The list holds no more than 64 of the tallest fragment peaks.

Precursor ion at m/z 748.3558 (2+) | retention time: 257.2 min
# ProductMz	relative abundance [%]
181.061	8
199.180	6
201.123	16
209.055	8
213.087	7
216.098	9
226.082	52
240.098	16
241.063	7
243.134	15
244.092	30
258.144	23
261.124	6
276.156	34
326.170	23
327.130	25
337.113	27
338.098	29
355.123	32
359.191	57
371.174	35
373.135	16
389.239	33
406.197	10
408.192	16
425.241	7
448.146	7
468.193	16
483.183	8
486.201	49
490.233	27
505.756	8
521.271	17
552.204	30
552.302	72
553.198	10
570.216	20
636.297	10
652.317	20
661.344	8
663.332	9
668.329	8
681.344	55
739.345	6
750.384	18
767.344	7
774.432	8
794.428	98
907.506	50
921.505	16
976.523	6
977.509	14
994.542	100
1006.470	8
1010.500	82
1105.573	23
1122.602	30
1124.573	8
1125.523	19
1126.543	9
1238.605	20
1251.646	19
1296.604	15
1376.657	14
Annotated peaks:
201.123	int. SL
216.098	a_2
226.082	b_2-18
243.134	int. LE
244.092	b_2
258.144	y_2-18
276.156	y_2
355.123	b_3-18
373.135	b_3
389.239	y_3
406.197	int. LEY
483.183	b_4-18
552.302	y_4
570.216	b_5-18
663.332	y_5-18
681.344	y_5
794.428	y_6
907.506	y_7
977.509	y_8-17
994.542	y_8
1105.573	y_9-17
1122.602	y_9
1251.646	y_10
Suggested sequence: ENEQSLLEYLEK isolated at M+1
Confidence: very likely
PTMs: none
Calculated monoisotopic mass: 1493.7250 Da
Cleavages seen: 9 of 11
Source protein: DNA mismatch repair protein Msh6 (MSH6, P52701)
Protein's organism: Homo sapiens

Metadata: The sample under study is from Homo sapiens. Recorded for this sample: material: cell lysate tryptic digest; method: 1D RP UHPLC-MS/MS, 480 min gradient. Cleavage enzyme: trypsin. How were the ions fragmented? By HCD.